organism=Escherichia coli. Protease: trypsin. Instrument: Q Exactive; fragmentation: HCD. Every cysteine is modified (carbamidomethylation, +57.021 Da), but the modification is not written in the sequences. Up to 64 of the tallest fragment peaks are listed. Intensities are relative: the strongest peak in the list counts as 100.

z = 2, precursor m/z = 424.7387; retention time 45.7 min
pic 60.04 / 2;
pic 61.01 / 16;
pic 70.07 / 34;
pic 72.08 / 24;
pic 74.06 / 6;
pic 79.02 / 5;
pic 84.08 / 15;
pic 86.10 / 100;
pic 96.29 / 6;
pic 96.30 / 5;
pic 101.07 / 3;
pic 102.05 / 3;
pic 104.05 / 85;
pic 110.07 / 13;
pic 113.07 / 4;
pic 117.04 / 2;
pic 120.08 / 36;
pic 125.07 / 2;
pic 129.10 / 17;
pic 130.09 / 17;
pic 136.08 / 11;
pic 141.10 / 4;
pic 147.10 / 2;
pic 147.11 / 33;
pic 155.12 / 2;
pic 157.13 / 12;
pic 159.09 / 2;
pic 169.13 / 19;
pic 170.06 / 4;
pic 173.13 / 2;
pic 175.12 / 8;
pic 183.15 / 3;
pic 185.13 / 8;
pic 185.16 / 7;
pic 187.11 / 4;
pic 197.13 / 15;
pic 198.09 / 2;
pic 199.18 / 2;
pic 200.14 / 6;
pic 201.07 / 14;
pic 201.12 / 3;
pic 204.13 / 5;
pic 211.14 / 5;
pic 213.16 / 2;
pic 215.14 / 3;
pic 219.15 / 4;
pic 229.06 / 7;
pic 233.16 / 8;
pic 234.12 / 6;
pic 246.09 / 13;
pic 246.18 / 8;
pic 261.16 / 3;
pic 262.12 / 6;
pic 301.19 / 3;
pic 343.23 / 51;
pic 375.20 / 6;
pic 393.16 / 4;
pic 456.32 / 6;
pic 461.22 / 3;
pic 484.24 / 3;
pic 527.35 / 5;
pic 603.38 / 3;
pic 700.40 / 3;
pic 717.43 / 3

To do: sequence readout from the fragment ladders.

The precursor, m/z 424.7387 with charge state 2+, has neutral mass 847.463 Da.

y series, reading in from the C-terminus, initial value water plus a proton (19.018):
y1 147.11: +128.09 = K
y2 246.18: +99.07 = V
y3 343.23: +97.05 = P
y4 456.32: +113.09 = L/I
y5 603.38: +147.06 = F
y6 717.43: +114.05 = N
Remaining mass between the last y ion and MH+: 131.04 = M

b series, read from the N-terminus, starting from a proton (1.007):
b2 246.09: +245.08 = possibly M + N
b3 393.16: +147.07 = F

MNFLPVK matches; calculated mass 847.463 Da. These steps cannot tell L from I.

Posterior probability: 99%
Fragment matches:
immonium P: 70.07
immonium V: 72.08
immonium K-NH3: 84.08
immonium L/I: 86.10
immonium M: 104.05
immonium F: 120.08
y1-H2O: 129.10
y1-NH3: 130.09
y1: 147.11
int PV-CO: 169.13
int LP-CO: 183.15
int PV: 197.13
int LP: 211.14
b2-NH3: 229.06
int FL-CO: 233.16
int NF-CO: 234.12
b2: 246.09
y2: 246.18
int FL: 261.16
int NF: 262.12
y3: 343.23
int NFL: 375.20
b3: 393.16
y4: 456.32
y5: 603.38
y6-NH3: 700.40
y6: 717.43